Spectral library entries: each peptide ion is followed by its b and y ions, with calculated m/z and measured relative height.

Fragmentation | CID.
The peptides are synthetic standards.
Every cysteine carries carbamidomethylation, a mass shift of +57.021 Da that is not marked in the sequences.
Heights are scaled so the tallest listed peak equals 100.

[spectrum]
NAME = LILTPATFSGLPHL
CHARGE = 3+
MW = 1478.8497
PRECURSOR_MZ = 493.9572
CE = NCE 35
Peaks
1. 227.175, 24 (b2)
2. 240.152, 2 (y4(2+))
3. 268.663, 1 (y5(2+))
4. 269.161, 3 (y2)
5. 312.179, 62 (y6(2+))
6. 340.259, 3 (b3)
7. 366.214, 70 (y3)
8. 385.713, 49 (y7(2+))
9. 436.237, 17 (y8(2+))
10. 441.307, 17 (b4)
11. 471.756, 31 (y9(2+))
12. 479.298, 48 (y4)
13. 520.282, 7 (y10(2+))
14. 536.319, 100 (y5)
15. 538.360, 4 (b5)
16. 609.397, 14 (b6)
17. 623.351, 59 (y6)
18. 627.348, 9 (y12(2+))
19. 674.885, 8 (b13(2+))
20. 683.890, 8 (y13(2+))
21. 710.445, 3 (b7)
22. 770.420, 7 (y7)
23. 857.513, 3 (b8)
24. 871.467, 3 (y8)
25. 1001.567, 1 (b10)

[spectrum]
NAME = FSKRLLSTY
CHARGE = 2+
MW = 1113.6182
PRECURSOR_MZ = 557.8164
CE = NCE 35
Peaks
1. 182.081, 15 (y1)
2. 235.108, 4 (b2)
3. 283.129, 23 (y2)
4. 316.698, 1 (b5(2+))
5. 363.203, 1 (b3)
6. 370.161, 11 (y3)
7. 373.240, 15 (b6(2+))
8. 416.756, 9 (b7(2+))
9. 440.766, 45 (y7(2+))
10. 467.279, 51 (b8(2+))
11. 483.245, 2 (y4)
12. 484.282, 30 (y8(2+))
13. 519.304, 13 (b4)
14. 596.329, 1 (y5)
15. 632.388, 14 (b5)
16. 745.472, 100 (b6)
17. 752.430, 17 (y6)
18. 832.504, 13 (b7)
19. 880.525, 14 (y7)
20. 933.552, 8 (b8)
21. 967.557, 5 (y8)

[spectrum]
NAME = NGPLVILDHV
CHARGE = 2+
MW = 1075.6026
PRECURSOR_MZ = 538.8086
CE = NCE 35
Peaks
1. 172.072, 2 (b2)
2. 255.145, 4 (y2)
3. 269.124, 4 (b3)
4. 298.674, 1 (y5(2+))
5. 348.208, 1 (y6(2+))
6. 370.172, 13 (y3)
7. 382.208, 5 (b4)
8. 453.276, 86 (y8(2+))
9. 480.269, 22 (b9(2+))
10. 481.277, 43 (b5)
11. 483.256, 36 (y4)
12. 594.361, 9 (b6)
13. 596.340, 100 (y5)
14. 695.409, 26 (y6)
15. 707.445, 3 (b7)
16. 808.493, 3 (y7)
17. 822.472, 1 (b8)
18. 905.545, 12 (y8)
19. 959.531, 2 (b9)
20. 962.567, 3 (y9)

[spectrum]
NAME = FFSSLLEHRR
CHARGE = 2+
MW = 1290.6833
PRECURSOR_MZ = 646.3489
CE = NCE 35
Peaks
1. 295.144, 30 (b2)
2. 331.220, 6 (y2)
3. 355.706, 8 (y5(2+))
4. 382.176, 10 (b3)
5. 412.248, 12 (y6(2+))
6. 455.764, 17 (y7(2+))
7. 468.279, 100 (y3)
8. 469.208, 32 (b4)
9. 481.243, 8 (b8(2+))
10. 499.281, 34 (y8(2+))
11. 559.293, 13 (b9(2+))
12. 572.815, 21 (y9(2+))
13. 582.292, 21 (b5)
14. 597.322, 23 (y4)
15. 695.376, 9 (b6)
16. 710.406, 11 (y5)
17. 823.490, 11 (y6)
18. 824.419, 14 (b7)
19. 910.522, 4 (y7)
20. 961.478, 13 (b8)
21. 997.554, 9 (y8)
22. 1117.579, 71 (b9)
23. 1144.622, 5 (y9)

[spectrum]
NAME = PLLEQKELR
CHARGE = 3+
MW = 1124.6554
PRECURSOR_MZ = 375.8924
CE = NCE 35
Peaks
1. 144.605, 1 (y2(2+))
2. 175.119, 3 (y1)
3. 209.126, 1 (y3(2+))
4. 211.144, 13 (b2)
5. 273.174, 2 (y4(2+))
6. 288.203, 18 (y2)
7. 324.228, 7 (b3)
8. 337.203, 27 (y5(2+))
9. 355.216, 1 (b6(2+))
10. 401.725, 4 (y6(2+))
11. 417.246, 20 (y3)
12. 419.737, 5 (b7(2+))
13. 453.271, 20 (b4)
14. 458.267, 100 (y7(2+))
15. 476.279, 1 (b8(2+))
16. 514.809, 68 (y8(2+))
17. 545.341, 5 (y4)
18. 581.329, 3 (b5)
19. 673.399, 4 (y5)
20. 709.424, 1 (b6)
21. 802.442, 2 (y6)
22. 838.467, 1 (b7)

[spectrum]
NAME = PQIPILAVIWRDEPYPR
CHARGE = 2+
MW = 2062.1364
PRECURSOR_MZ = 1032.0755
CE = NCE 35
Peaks
1. 339.203, 3 (b3)
2. 435.235, 1 (y3)
3. 436.255, 1 (b4)
4. 532.288, 70 (y4)
5. 549.340, 1 (b5)
6. 616.315, 1 (y9(2+))
7. 644.400, 6 (b11(2+))
8. 661.330, 49 (y5)
9. 662.424, 12 (b6)
10. 701.367, 1 (y11(2+))
11. 733.461, 1 (b7)
12. 757.909, 1 (y12(2+))
13. 766.435, 1 (b13(2+))
14. 776.357, 4 (y6)
15. 814.451, 1 (y13(2+))
16. 832.529, 2 (b8)
17. 862.978, 8 (y14(2+))
18. 896.493, 8 (b15(2+))
19. 919.520, 6 (y15(2+))
20. 932.458, 2 (y7)
21. 945.020, 1 (b16(2+))
22. 945.613, 2 (b9)
23. 983.549, 2 (y16(2+))
24. 1118.538, 2 (y8)
25. 1131.693, 1 (b10)
26. 1231.622, 2 (y9)
27. 1287.794, 4 (b11)
28. 1330.690, 4 (y10)
29. 1401.727, 2 (y11)
30. 1402.821, 100 (b12)
31. 1514.811, 2 (y12)
32. 1531.863, 44 (b13)
33. 1627.896, 1 (y13)
34. 1628.916, 1 (b14)
35. 1724.948, 3 (y14)
36. 1791.979, 3 (b15)
37. 1838.032, 1 (y15)
38. 1889.032, 2 (b16)

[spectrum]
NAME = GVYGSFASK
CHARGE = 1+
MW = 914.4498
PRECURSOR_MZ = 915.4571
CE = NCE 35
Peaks
1. 305.182, 11 (y3)
2. 320.160, 2 (b3)
3. 377.182, 3 (b4)
4. 452.250, 25 (y4)
5. 464.214, 5 (b5)
6. 539.282, 17 (y5)
7. 596.304, 42 (y6)
8. 611.282, 8 (b6)
9. 682.320, 17 (b7)
10. 759.367, 100 (y7)
11. 769.352, 16 (b8)
12. 858.436, 2 (y8)

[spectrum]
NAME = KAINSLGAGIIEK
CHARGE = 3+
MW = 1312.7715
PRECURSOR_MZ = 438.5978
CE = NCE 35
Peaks
1. 147.113, 2 (y1)
2. 157.115, 1 (b3(2+))
3. 200.139, 1 (b2)
4. 214.137, 1 (b4(2+))
5. 251.665, 1 (y4(2+))
6. 257.653, 6 (b5(2+))
7. 276.155, 2 (y2)
8. 280.176, 2 (y5(2+))
9. 313.223, 1 (b3)
10. 314.195, 45 (b6(2+))
11. 315.695, 7 (y6(2+))
12. 342.706, 8 (b7(2+))
13. 344.205, 32 (y7(2+))
14. 378.224, 16 (b8(2+))
15. 389.239, 11 (y3)
16. 400.747, 5 (y8(2+))
17. 406.735, 6 (b9(2+))
18. 427.266, 4 (b4)
19. 444.263, 1 (y9(2+))
20. 463.277, 3 (b10(2+))
21. 501.285, 1 (y10(2+))
22. 502.324, 3 (y4)
23. 514.298, 41 (b5)
24. 519.819, 2 (b11(2+))
25. 557.827, 1 (y11(2+))
26. 559.345, 29 (y5)
27. 584.340, 5 (b12(2+))
28. 593.346, 1 (y12(2+))
29. 627.382, 18 (b6)
30. 630.382, 7 (y6)
31. 684.404, 7 (b7)
32. 687.404, 100 (y7)
33. 755.441, 1 (b8)
34. 800.488, 1 (y8)
35. 812.462, 2 (b9)
36. 887.520, 1 (y9)
37. 925.547, 1 (b10)
38. 1038.631, 1 (b11)

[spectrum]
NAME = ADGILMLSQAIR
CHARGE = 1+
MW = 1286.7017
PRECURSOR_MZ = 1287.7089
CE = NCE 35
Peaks
1. 470.261, 1 (b5)
2. 574.331, 1 (y5)
3. 601.301, 1 (b6)
4. 687.415, 1 (y6)
5. 714.385, 1 (b7)
6. 801.417, 1 (b8)
7. 818.455, 1 (y7)
8. 929.476, 1 (b9)
9. 931.539, 1 (y8)
10. 1000.513, 1 (b10)
11. 1044.623, 1 (y9)
12. 1101.645, 100 (y10)
13. 1113.597, 1 (b11)
14. 1216.672, 1 (y11)

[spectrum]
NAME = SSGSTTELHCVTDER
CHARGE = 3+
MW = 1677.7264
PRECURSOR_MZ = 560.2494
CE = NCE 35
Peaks
1. 175.071, 6 (b2)
2. 175.119, 6 (y1)
3. 210.098, 1 (y3(2+))
4. 232.093, 1 (b3)
5. 260.622, 1 (y4(2+))
6. 304.162, 12 (y2)
7. 310.156, 1 (y5(2+))
8. 319.125, 3 (b4)
9. 390.171, 1 (y6(2+))
10. 419.188, 1 (y3)
11. 420.173, 2 (b5)
12. 458.701, 3 (y7(2+))
13. 515.243, 9 (y8(2+))
14. 520.236, 5 (y4)
15. 521.220, 2 (b6)
16. 530.722, 3 (b10(2+))
17. 579.764, 5 (y9(2+))
18. 580.256, 5 (b11(2+))
19. 619.305, 2 (y5)
20. 630.288, 17 (y10(2+))
21. 630.780, 17 (b12(2+))
22. 650.263, 1 (b7)
23. 680.812, 17 (y11(2+))
24. 688.293, 7 (b13(2+))
25. 724.328, 21 (y12(2+))
26. 752.815, 100 (b14(2+))
27. 752.838, 100 (y13(2+))
28. 763.347, 1 (b8)
29. 779.335, 2 (y6)
30. 796.354, 5 (y14(2+))
31. 900.406, 1 (b9)
32. 916.394, 1 (y7)
33. 1029.478, 1 (y8)
34. 1060.436, 1 (b10)

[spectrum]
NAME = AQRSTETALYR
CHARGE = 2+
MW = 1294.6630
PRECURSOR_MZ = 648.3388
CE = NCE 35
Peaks
1. 200.103, 6 (b2)
2. 312.179, 1 (y5(2+))
3. 337.167, 1 (b6(2+))
4. 338.182, 28 (y2)
5. 356.204, 21 (b3)
6. 387.691, 2 (b7(2+))
7. 423.209, 6 (b8(2+))
8. 427.224, 1 (y7(2+))
9. 443.236, 5 (b4)
10. 451.266, 12 (y3)
11. 470.740, 3 (y8(2+))
12. 479.751, 2 (b9(2+))
13. 522.303, 21 (y4)
14. 544.284, 8 (b5)
15. 548.791, 26 (y9(2+))
16. 561.283, 4 (b10(2+))
17. 612.820, 7 (y10(2+))
18. 623.351, 100 (y5)
19. 673.326, 53 (b6)
20. 752.394, 19 (y6)
21. 774.374, 9 (b7)
22. 845.411, 36 (b8)
23. 853.441, 31 (y7)
24. 940.473, 86 (y8)
25. 958.495, 73 (b9)
26. 1096.575, 1 (y9)
27. 1121.559, 44 (b10)